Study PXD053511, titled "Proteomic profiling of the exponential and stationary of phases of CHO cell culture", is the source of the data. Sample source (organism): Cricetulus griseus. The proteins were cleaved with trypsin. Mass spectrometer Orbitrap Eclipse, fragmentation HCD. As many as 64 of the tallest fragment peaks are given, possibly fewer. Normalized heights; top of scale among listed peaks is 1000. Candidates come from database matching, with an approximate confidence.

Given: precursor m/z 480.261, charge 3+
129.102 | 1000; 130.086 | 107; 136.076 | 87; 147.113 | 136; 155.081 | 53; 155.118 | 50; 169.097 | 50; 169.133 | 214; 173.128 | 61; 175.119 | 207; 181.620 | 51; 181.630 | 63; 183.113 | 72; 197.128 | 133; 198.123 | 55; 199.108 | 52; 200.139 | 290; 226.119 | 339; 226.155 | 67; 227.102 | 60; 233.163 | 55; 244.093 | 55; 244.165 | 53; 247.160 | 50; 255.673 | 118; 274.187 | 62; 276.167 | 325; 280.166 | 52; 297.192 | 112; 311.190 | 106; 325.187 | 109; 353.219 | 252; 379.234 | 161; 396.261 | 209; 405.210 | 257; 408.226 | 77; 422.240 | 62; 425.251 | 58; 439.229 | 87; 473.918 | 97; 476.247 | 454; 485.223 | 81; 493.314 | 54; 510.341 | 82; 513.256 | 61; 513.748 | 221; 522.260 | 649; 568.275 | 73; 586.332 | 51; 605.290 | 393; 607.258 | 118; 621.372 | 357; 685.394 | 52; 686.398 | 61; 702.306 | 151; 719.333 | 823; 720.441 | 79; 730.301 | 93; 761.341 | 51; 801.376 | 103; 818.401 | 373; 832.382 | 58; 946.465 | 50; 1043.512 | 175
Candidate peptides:
1. AKPVPQVNEAETR - 98%
Chemical formula: C61H103N19O21
Calculated monoisotopic mass: 1437.7576 Da
Intensity explained: 69%
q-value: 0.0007
Measured neutral mass: 1437.761 Da
Cleavage: one end was not made by the enzyme
Residues whose order the peaks leave open: A1-K2
Peak assignments: PV-28 internal = 169.13, y1 = 175.12, b2-17 = 183.11, PV internal = 197.13, PQ-28 internal = 198.12, b2 = 200.14, PQ internal = 226.12, KP internal = 226.16, NE internal = 244.09, b5^2+ = 247.16, y2 = 276.17, b3-17 = 280.17, b3 = 297.19, b6^2+ = 311.19, VPQ internal = 325.19, b4-17 = 379.23, b4 = 396.26, y3 = 405.21, PVPQ internal = 422.24, PQVN internal = 439.23, y4 = 476.25, b5 = 493.31, y9-18^2+ = 513.26, y9-17^2+ = 513.75, y9^2+ = 522.26, PQVNE internal = 568.28, y5 = 605.29, b6 = 621.37, y6-17 = 702.31, y6 = 719.33, b7 = 720.44, y7-17 = 801.38, y7 = 818.40, y8 = 946.47, y9 = 1043.51